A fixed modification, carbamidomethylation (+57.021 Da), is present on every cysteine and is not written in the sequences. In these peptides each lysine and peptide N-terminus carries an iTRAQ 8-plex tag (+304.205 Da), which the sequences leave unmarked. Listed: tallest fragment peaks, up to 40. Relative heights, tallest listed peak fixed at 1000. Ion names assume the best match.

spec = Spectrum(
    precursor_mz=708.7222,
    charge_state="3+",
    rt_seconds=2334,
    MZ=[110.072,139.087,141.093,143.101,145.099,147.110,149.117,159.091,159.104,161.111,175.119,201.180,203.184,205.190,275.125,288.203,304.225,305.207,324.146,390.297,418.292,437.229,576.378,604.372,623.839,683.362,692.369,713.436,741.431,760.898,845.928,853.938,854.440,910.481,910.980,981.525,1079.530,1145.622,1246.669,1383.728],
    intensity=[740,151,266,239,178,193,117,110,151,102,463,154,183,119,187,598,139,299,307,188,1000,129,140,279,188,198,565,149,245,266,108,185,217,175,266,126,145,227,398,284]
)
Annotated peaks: none made
Call: no reliable match

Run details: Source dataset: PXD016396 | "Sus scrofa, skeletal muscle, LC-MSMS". Material from Sus scrofa domesticus was analysed. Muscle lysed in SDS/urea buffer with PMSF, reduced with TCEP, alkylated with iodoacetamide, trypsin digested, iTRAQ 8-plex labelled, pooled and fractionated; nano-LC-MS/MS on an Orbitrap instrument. Conditions of this sample: run type: fraction series; strain: Duroc x Landrace x Large White crossbred; material: longissimus dorsi skeletal muscle; multiplexed diets: control (1.31% lysine), lysine deficiency (0.83% lysine), lysine rescue, pooled reference; fraction: 12. The digestion used trypsin. The fragmentation method was HCD, and the measurements were made on Orbitrap Fusion.